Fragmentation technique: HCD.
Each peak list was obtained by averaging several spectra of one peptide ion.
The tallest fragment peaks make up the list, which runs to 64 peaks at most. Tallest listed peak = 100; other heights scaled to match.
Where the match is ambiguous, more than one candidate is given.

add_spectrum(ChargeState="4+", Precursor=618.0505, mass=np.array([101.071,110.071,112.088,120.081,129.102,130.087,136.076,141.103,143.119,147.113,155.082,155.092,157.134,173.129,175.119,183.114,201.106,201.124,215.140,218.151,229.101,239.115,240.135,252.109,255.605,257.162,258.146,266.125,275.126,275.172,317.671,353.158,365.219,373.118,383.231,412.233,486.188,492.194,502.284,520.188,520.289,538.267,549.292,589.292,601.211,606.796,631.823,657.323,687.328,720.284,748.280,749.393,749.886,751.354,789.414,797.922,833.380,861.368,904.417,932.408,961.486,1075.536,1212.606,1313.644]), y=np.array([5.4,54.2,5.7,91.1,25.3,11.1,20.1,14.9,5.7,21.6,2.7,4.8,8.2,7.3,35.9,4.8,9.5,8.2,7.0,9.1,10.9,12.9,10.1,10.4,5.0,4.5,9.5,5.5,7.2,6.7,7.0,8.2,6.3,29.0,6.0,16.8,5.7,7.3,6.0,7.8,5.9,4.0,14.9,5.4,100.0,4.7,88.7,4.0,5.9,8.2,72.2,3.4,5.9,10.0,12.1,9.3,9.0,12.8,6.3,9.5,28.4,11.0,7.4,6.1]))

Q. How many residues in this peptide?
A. Its length is 22 residues.

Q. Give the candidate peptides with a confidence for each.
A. M[+15.9949]VPC[-18.0106]DFIAPAITHNPLSDHHQK [95%]

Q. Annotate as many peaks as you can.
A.
* 147.113 = y1
* 275.172 = y2
* 412.233 = y3
* 549.292 = y4
* 751.354 = y6
* 961.486 = y8
* 1075.536 = y9
* 538.267 = y9++
* 1212.606 = y10
* 606.796 = y10++
* 1313.644 = y11
* 657.323 = y11++
* 749.393 = y13++
* 797.922 = y14++
* 129.102 = y1-H2O
* 130.087 = y1-NH3
* 257.162 = y2-H2O
* 258.146 = y2-NH3
* 789.414 = y14-NH3++
* 183.114 = b2-CH4SO
* 229.101 = b2-H2O
* 240.135 = internal APA
* 353.158 = internal THN
* 383.231 = internal PAIT
* 520.289 = internal PAITH
* 687.328 = internal PLSDHH
* 101.071 = immonium Q
* 110.071 = immonium H
* 120.081 = immonium F
* 749.886 = y13++ isotope

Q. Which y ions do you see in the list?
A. y1, y2, y3, y4, y6, y8, y9, y10, y11, y13 and y14.

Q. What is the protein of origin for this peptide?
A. Glucose-6-phosphate isomerase (pgi, P0A6T1), residues 398 to 419.

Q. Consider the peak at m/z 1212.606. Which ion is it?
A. m/z 1212.606, ion y10, the last 10 residues (HNPLSDHHQK), charge 1+.